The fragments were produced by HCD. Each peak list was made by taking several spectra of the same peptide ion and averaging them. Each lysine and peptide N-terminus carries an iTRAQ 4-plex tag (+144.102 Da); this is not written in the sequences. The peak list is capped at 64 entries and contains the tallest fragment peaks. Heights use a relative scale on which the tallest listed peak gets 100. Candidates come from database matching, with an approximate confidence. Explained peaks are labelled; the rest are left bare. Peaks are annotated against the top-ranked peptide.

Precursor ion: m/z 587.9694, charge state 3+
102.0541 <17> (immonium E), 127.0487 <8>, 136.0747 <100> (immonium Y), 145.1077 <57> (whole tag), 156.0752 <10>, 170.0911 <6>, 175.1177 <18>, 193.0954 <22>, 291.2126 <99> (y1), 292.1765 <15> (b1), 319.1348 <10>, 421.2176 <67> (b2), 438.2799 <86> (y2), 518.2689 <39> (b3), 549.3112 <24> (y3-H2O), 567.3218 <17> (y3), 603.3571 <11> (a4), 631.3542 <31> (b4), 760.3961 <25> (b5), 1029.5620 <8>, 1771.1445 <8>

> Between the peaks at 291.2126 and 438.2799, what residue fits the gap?
The distance between the peaks is 147.0673, which fits the residue mass of phenylalanine (F), 147.0684.

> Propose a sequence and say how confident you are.
#1 FEPLEAGSGYEFK (very high)

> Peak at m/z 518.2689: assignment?
Peak m/z 518.2689 -> b3: the first 3 residues (FEP), charge 1+.

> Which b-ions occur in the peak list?
b1, b2, b3, b4 and b5.

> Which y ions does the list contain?
y1, y2 and y3.